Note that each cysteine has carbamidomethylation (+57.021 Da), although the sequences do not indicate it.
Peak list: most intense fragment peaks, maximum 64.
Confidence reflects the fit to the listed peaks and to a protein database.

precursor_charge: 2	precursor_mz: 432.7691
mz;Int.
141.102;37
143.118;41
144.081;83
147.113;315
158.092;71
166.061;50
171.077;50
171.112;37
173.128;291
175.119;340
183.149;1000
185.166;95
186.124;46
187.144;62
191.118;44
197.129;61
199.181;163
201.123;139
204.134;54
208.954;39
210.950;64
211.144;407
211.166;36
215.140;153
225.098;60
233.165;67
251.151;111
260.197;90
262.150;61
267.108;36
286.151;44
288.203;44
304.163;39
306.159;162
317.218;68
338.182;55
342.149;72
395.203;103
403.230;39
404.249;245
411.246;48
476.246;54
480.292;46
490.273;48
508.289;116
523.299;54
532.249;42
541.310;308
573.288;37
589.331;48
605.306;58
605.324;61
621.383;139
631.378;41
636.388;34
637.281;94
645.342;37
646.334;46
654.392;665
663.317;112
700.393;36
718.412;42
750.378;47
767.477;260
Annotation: [(143.118, "internal GI-CO"), (147.113, "y1"), (171.112, "internal GI"), (183.149, "a2"), (211.144, "b2"), (225.098, "internal HS"), (251.151, "internal IH"), (260.197, "y2"), (262.150, "y5-H2O²⁺"), (317.218, "y3"), (338.182, "internal IHS"), (395.203, "internal IHSG"), (404.249, "y4"), (523.299, "y5-H2O"), (541.310, "y5"), (636.388, "y6-H2O"), (654.392, "y6"), (767.477, "y7")]
Assignment: PIIHSGIK (99%)
Formula: C40H69N11O10
Calculated mass: 863.5229 Da
Share of listed intensity explained: 53%
Bonds covered: 7 of 7
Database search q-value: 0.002
From protein: Uricase (Uox, P09118)
Protein positions: 151-158
Neutral mass: 863.524 Da
Order not shown by the fragments: none

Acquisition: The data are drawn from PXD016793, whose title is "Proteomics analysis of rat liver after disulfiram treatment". Organism(s): Rattus norvegicus. Digestion enzyme: trypsin. Acquired on Q Exactive with HCD.